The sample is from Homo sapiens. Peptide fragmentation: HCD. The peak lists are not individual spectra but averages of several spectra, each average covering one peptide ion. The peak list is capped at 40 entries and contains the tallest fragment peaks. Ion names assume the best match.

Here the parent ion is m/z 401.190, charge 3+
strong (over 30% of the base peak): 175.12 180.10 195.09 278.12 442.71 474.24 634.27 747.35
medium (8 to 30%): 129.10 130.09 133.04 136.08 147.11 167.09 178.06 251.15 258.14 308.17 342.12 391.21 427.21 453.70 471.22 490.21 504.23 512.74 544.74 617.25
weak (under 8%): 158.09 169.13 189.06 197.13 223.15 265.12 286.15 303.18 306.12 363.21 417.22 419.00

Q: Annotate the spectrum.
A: {"175.12": "y1", "303.18": "y2", "417.22": "y3", "474.24": "y4", "634.27": "y5", "747.35": "y6", "442.71": "y7(2+)", "471.22": "y8(2+)", "544.74": "y9(2+)", "158.09": "y1-17", "286.15": "y2-17", "617.25": "y5-17", "512.74": "y9-64(2+)", "197.13": "b2-64", "391.21": "b4-64", "167.09": "internal GH-28", "195.09": "internal GH", "223.15": "internal HL-28", "251.15": "internal HL", "308.17": "internal GHL", "342.12": "internal M[Oxidation]GH", "133.04": "imm. C(cam)"}

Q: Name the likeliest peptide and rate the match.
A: LM[Oxidation]GHLC[Carbamidomethyl]GNQR, probability 99%

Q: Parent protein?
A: Extracellular matrix protein 1 (ECM1, Q16610), residues 421 to 430.

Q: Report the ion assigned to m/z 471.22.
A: m/z: 471.22 | Ion: y8(2+) | Description: the last 8 residues (GHLCGNQR), charge 2+